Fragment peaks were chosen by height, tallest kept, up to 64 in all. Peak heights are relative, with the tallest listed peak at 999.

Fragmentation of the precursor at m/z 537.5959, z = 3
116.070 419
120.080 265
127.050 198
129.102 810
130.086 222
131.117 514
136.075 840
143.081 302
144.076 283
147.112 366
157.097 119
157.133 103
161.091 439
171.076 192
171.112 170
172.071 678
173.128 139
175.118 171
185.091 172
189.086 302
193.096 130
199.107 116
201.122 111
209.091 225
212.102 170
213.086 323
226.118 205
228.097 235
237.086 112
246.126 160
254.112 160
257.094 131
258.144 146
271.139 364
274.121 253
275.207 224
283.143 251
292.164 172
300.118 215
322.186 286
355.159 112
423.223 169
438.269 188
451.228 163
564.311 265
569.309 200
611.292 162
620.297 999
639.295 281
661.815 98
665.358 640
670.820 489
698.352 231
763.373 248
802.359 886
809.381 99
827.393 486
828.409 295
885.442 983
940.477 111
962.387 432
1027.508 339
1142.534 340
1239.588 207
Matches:
* NGVTPDSIEEMYKK | high, 90%
* NGVTPDTVEEMYKK | very low, 5%
The fragments do not clearly separate these candidates.
Backbone bonds with an ion: 12 of 13 | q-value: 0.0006 | Precursor neutral mass: 1609.766 Da | Stretches of unproven order: N1-G2
Marked peaks (first sequence):
147.112	y1
275.207	y2
438.269	y3
569.309	y4
698.352	y5
827.393	y6
940.477	y7
1027.508	y8
1142.534	y9
1239.588	y10
620.297	y10++
670.820	y11++
172.071	b2
271.139	b3
129.102	y1-H2O
130.086	y1-NH3
809.381	y6-H2O
611.292	y10-H2O++
661.815	y11-H2O++
254.112	b3-NH3
355.159	b4-NH3
451.228	b5-H2O
144.076	a2
258.144	int(GVT)
300.118	int(PDS)
136.075	imm. Y
Probably co-isolated: LC[+57.0215]YTDFEK (2+, m/z 538.24): b2 274.121, y3 423.223, y5 639.295, y6 802.359, y7 962.387

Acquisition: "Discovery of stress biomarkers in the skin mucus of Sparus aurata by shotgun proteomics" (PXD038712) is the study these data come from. Material from Sparus aurata was analysed. Conditions of this sample: material: skin mucus; treatment: hypoxia. Proteolytic enzyme: trypsin. Analysis was carried out on Q Exactive.